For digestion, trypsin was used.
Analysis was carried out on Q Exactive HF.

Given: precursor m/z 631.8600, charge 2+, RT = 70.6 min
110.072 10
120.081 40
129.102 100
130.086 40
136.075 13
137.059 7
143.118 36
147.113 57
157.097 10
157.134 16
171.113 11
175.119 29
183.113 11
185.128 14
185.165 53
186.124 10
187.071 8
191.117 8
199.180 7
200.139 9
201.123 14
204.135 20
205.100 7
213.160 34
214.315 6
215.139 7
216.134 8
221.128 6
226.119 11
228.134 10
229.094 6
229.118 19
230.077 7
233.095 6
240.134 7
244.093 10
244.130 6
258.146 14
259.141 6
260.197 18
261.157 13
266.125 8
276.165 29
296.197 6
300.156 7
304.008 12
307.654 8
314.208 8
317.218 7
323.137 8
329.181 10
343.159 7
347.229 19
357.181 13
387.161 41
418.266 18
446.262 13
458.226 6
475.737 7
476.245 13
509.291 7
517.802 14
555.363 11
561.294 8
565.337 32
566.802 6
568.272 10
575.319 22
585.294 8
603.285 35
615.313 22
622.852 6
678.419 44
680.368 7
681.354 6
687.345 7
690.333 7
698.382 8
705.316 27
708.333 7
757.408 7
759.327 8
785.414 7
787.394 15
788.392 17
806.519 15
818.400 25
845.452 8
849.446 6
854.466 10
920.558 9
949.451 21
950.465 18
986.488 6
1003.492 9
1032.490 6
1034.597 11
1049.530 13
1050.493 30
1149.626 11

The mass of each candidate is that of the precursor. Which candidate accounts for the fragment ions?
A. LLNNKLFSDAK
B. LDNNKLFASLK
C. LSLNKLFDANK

B fits best.

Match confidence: very high
Assigned peaks:
- y1-H2O, 129.10
- y1, 147.11
- y6, 678.42
- immonium F, 120.08
- y1-NH3, 130.09
- y5, 565.34
- y10²⁺, 575.32
- y3, 347.23
- b2, 229.12
- y2, 260.20
- y4, 418.27
- y7, 806.52
- a2, 201.12
- y9²⁺, 517.80
- y9, 1034.60
- y10, 1149.63
- b5-NH3, 568.27
- y8, 920.56
- b6, 698.38
- b5, 585.29
- b7, 845.45
- y9-NH3²⁺, 509.29
- b6-H2O, 680.37
- b3, 343.16
- y10-NH3²⁺, 566.80
- b6-NH3, 681.35
- precursor-H2O²⁺, 622.85
- b9-NH3, 986.49